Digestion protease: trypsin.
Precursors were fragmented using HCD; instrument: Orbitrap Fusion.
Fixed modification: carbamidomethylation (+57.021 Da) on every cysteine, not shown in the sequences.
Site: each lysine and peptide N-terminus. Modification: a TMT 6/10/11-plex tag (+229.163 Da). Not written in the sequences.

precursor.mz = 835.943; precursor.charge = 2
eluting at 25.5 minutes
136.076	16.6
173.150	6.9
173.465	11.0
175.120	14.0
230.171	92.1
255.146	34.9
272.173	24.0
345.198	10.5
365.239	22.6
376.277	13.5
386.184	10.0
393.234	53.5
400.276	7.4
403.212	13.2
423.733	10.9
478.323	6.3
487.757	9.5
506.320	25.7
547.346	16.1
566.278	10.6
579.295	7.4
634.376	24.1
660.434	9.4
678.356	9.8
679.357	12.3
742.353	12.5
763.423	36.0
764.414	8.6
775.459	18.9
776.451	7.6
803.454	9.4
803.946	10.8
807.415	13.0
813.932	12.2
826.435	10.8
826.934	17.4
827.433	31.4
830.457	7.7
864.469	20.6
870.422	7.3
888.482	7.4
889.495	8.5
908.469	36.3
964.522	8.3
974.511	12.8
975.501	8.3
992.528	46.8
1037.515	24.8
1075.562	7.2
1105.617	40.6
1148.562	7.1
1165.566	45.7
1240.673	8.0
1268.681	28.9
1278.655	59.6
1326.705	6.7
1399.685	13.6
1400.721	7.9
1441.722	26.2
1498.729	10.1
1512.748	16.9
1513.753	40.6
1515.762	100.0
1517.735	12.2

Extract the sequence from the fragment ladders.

Precursor m/z 835.943, charge 2+, neutral mass 1669.871 Da.

The y ions, taken from the C-terminus, build up from water plus a proton (19.018):
y1 175.120: +156.102 = R
y2 272.173: +97.053 = P
y3 403.212: +131.039 = M
y4 566.278: +163.066 = Y
y5 679.357: +113.079 = L/I
y6 807.415: +128.058 = Q
y7 908.469: +101.054 = T
y8 1037.515: +129.046 = E
y9 1165.566: +128.051 = Q
y10 1278.655: +113.089 = L/I
MH+ minus the last y ion: 392.22 = Y with the terminal +229.16

b ions read from the N-terminal end; the starting point is a proton (1.007):
b1 393.234: +392.227 = Y with the terminal +229.16
b2 506.320: +113.086 = L/I
b3 634.376: +128.056 = Q
b4 763.423: +129.047 = E
b5 864.469: +101.046 = T
b6 992.528: +128.059 = Q
b7 1105.617: +113.089 = L/I
b8 1268.681: +163.064 = Y
Final b -> MH+ less water: 384.19 = a stretch that the mass alone does not identify

The spectrum matches YLQETQLYMPR, whose calculated mass is 1669.870 Da. These steps cannot tell L from I.

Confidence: very strong
Fragment annotation: {"cleaved tag": 230.171, "y10": 1278.655, "b1": 393.234, "b6": 992.528, "y9": 1165.566, "b7": 1105.617, "y7": 908.469, "b4": 763.423, "y2-17": 255.146, "precursor-17^2+": 827.433, "b8": 1268.681, "b2": 506.320, "y8": 1037.515, "b3": 634.376, "y2": 272.173, "a1": 365.239, "b5": 864.469, "precursor-18^2+": 826.934, "imm. Y": 136.076, "y1": 175.120, "y3": 403.212, "y6": 807.415, "b6-18": 974.511, "y5": 679.357, "y4": 566.278, "y3-17": 386.184, "b6-17": 975.501, "a8": 1240.673, "a2": 478.323}